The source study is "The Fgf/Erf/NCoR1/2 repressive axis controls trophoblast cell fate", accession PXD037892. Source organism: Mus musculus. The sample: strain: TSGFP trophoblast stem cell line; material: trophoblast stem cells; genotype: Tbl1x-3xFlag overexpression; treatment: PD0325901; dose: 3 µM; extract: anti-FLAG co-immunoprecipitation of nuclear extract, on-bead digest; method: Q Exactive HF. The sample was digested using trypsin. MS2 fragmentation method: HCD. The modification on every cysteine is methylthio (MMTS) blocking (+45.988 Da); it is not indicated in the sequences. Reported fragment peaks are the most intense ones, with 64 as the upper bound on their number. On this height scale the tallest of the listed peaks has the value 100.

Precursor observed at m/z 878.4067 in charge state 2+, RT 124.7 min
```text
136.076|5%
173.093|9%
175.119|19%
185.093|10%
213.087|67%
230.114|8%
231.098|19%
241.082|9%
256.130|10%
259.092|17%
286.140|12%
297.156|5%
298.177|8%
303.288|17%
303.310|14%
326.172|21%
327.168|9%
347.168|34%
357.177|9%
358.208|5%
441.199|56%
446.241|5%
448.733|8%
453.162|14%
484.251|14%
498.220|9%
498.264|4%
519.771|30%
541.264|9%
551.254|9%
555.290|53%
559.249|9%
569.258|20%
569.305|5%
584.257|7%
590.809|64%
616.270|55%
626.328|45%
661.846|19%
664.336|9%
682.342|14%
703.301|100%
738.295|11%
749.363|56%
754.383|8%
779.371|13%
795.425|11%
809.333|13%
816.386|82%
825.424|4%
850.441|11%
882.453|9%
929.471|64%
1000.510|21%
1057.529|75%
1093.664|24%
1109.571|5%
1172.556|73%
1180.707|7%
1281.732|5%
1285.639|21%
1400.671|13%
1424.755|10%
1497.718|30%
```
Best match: EEPDLDGALLSGPDGDR
Posterior probability: 0.99
Competing matches: none in contention
Modifications: none | Calculated mass: 1754.7959 Da | Explained intensity: 66% | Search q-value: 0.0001 | From protein: Zinc finger and BTB domain containing 10 (Zbtb10, E9Q8X5) | Location: 610-626 | Organism: Mus musculus
Ions assigned: y1 175.119, internal-PD-CO 185.093, internal-PD 213.087, a2 231.098, b2-H2O 241.082, b2 259.092, internal-LDG 286.140, internal-PDL 326.172, y3 347.168, internal-LDGA 357.177, internal-PDLD 441.199, b4-H2O 453.162, internal-PDLDG 498.220, y5 559.249, internal-PDLDGA 569.258, b5 584.257, y6 616.270, y7 703.301, b7-H2O 738.295, y15 2+ 749.363, b8-H2O 809.333, y8 816.386, y9 929.471, y10 1000.510, y11 1057.529, y12 1172.556, y13 1285.639, y14 1400.671, y15 1497.718